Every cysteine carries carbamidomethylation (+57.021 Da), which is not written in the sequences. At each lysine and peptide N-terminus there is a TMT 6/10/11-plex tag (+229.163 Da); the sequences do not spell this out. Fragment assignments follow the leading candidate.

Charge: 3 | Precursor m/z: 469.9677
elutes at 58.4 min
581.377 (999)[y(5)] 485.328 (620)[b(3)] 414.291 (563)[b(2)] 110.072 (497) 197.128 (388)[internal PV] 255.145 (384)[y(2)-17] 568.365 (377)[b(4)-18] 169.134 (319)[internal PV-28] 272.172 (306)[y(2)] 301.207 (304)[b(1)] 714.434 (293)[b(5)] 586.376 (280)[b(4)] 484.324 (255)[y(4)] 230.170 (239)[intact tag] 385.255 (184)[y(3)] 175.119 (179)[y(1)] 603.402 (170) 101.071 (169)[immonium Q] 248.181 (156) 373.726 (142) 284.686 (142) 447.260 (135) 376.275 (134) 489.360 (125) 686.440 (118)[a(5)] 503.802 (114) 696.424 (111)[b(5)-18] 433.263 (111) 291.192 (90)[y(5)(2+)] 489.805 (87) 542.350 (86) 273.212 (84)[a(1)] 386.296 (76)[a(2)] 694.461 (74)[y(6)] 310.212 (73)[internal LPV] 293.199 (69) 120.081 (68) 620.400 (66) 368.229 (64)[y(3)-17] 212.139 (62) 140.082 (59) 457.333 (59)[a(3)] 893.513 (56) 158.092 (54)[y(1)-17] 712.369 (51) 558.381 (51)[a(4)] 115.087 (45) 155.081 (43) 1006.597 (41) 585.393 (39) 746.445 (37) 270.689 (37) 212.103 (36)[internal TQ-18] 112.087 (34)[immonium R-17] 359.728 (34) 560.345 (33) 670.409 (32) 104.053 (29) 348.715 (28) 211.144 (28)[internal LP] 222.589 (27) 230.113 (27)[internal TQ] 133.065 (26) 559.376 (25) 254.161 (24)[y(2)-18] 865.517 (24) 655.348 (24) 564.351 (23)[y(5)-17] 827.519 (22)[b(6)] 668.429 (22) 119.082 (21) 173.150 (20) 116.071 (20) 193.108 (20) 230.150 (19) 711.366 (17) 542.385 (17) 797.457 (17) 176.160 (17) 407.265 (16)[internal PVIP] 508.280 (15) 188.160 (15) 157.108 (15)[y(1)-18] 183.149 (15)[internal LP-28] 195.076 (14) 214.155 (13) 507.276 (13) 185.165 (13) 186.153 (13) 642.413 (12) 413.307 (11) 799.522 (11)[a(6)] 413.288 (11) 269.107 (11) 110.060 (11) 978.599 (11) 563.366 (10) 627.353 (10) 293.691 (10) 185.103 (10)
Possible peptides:
  ALATQLPVIPR (confidence 99%)
PTMs: only the fixed ones
Calculated monoisotopic mass: 1406.8812 Da
Explained intensity: 68%
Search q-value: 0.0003
Taxon: Mus musculus
Precursor neutral mass: 1406.881 Da
Order taken from the database: none

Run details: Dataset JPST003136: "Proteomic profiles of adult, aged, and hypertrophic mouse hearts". In terms of species, the sample is from Mus musculus. The study examines how protein isoform usage in the mouse heart changes with age and with isoproterenol-induced pathological hypertrophy, compared with the fetal gene program. Adult and aged mice of both sexes received saline or isoproterenol by osmotic pump for 7 or 14 days. Left ventricle proteomes were multiplexed with TMT 10-plex. The sample: strain: C57BL/6J; material: heart left ventricle. The peptides come from proteins digested with trypsin. Measured on Q Exactive (HCD).